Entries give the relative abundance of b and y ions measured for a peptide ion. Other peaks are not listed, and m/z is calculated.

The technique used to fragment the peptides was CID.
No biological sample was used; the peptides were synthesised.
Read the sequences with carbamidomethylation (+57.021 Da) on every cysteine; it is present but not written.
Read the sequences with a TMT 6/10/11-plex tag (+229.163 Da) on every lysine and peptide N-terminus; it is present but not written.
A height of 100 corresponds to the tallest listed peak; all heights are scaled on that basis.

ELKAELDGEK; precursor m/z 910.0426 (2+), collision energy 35
1460.872; 4 <y9>
1443.810; 12 <b9>
1347.788; 4 <y8>
1314.767; 1 <b8>
1257.745; 100 <b7>
1142.719; 6 <b6>
1029.635; 14 <b5>
990.531; 9 <y7>
919.493; 1 <y6>
900.592; 18 <b4>
829.555; 13 <b3>
790.451; 12 <y5>
730.940; 24 <y9 2+>
722.408; 5 <b9 2+>
677.367; 7 <y4>
674.398; 2 <y8 2+>
629.376; 20 <b7 2+>
562.340; 87 <y3>
505.318; 1 <y2>
472.297; 3 <b2>
376.276; 16 <y1>
359.213; 4 <b1>

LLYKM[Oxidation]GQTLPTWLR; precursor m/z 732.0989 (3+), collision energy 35
926.521; 33 <y13 2+>
761.957; 67 <b9 2+>
705.415; 100 <b8 2+>
672.383; 67 <y5>
488.833; 33 <b4 2+>

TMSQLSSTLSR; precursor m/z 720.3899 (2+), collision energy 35
1265.661; 30 <b10>
1178.629; 21 <b9>
1109.562; 79 <y10>
1065.545; 31 <b8>
978.521; 85 <y9>
964.497; 25 <b7>
891.489; 33 <y8>
877.465; 55 <b6>
790.433; 73 <b5>
763.431; 61 <y7>
677.349; 100 <b4>
650.347; 52 <y6>
563.315; 27 <y5>
549.290; 28 <b3>
489.764; 1 <y9 2+>
476.283; 12 <y4>
462.258; 36 <b2>
382.219; 1 <y7 2+>
375.235; 7 <y3>
331.218; 45 <b1>
262.151; 4 <y2>

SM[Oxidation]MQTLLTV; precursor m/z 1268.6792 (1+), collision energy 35
1151.600; 69 <b8>
1050.552; 100 <b7>
937.468; 51 <b6>
824.384; 16 <b5>
723.337; 11 <b4>
595.278; 3 <b3>
464.238; 1 <b2>

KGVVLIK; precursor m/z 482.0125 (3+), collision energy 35
1068.755; 1 <b6>
955.670; 3 <b5>
857.602; 4 <y6>
842.586; 3 <b4>
800.581; 1 <y5>
743.518; 3 <b3>
701.512; 21 <y4>
644.450; 100 <b2>
602.444; 23 <y3>
587.428; 3 <b1>
534.881; 15 <b6 2+>
489.360; 16 <y2>
429.305; 2 <y6 2+>
421.797; 52 <b4 2+>
376.276; 20 <y1>
372.263; 59 <b3 2+>
322.728; 12 <b2 2+>
294.218; 4 <b1 2+>

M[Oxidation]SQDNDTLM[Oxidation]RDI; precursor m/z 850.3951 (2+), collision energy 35
993.467; 80 <y8>
936.393; 80 <b6>
784.848; 80 <b11 2+>
764.397; 100 <y6>
707.323; 60 <b4>

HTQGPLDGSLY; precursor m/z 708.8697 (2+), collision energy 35
1122.574; 10 <b9>
1050.510; 5 <y10>
1035.542; 5 <b8>
978.521; 35 <b7>
949.463; 5 <y9>
863.494; 32 <b6>
821.404; 15 <y8>
764.383; 8 <y7>
653.357; 15 <b4>
618.333; 45 <b10 2+>
596.335; 27 <b3>
561.791; 100 <b9 2+>
554.246; 8 <y5>
518.275; 43 <b8 2+>
489.764; 62 <b7 2+>
468.277; 8 <b2>
439.219; 5 <y4>
432.250; 15 <b6 2+>
367.229; 8 <b1>
295.165; 8 <y2>

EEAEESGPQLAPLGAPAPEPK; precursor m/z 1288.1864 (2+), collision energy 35
1888.038; 2 <y17>
1876.949; 16 <b17>
1758.995; 8 <y16>
1708.859; 53 <b15>
1671.963; 7 <y15>
1637.822; 10 <b14>
1614.942; 9 <y14>
1580.801; 13 <b13>
1467.716; 2 <b12>
1389.830; 6 <y12>
1370.664; 100 <b11>
1299.627; 25 <b10>
1276.746; 11 <y11>
1205.709; 90 <y10>
1186.542; 18 <b9>
1108.656; 3 <y9>
1058.484; 1 <b8>
995.572; 18 <y8>
961.431; 13 <b7>
938.551; 7 <y7>
904.410; 11 <b6>
867.514; 63 <y6>
817.378; 15 <b5>
770.461; 3 <y5>
699.424; 41 <y4>
688.335; 10 <b4>
559.292; 3 <b3>
488.255; 4 <b2>
473.328; 40 <y2>
376.276; 1 <y1>

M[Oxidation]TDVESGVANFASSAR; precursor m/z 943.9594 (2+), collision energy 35
1712.800; 2 <b15>
1510.713; 10 <y15>
1409.666; 10 <y14>
1294.639; 100 <y13>
1249.593; 5 <b10>
1195.570; 30 <y12>
1135.550; 8 <b9>
1066.528; 67 <y11>
1064.513; 15 <b8>
979.496; 25 <y10>
965.445; 5 <b7>
922.474; 35 <y9>
908.423; 8 <b6>
823.406; 45 <y8>
821.391; 27 <b5>
752.369; 15 <y7>
692.349; 15 <b4>
638.326; 12 <y6>
593.280; 62 <b3>
533.767; 5 <y11 2+>
491.257; 12 <y5>
478.253; 5 <b2>
420.220; 8 <y4>
377.206; 12 <b1>
333.188; 5 <y3>

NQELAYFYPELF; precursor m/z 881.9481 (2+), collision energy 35
1484.726; 3 <b10>
1258.631; 100 <b8>
1095.567; 55 <b7>
1049.498; 2 <y8>
978.461; 11 <y7>
948.499; 27 <b6>
815.397; 16 <y6>
785.435; 19 <b5>
714.398; 4 <b4>
668.329; 42 <y5>
601.314; 1 <b3>
505.266; 54 <y4>
344.213; 3 <b1>
279.170; 1 <y2>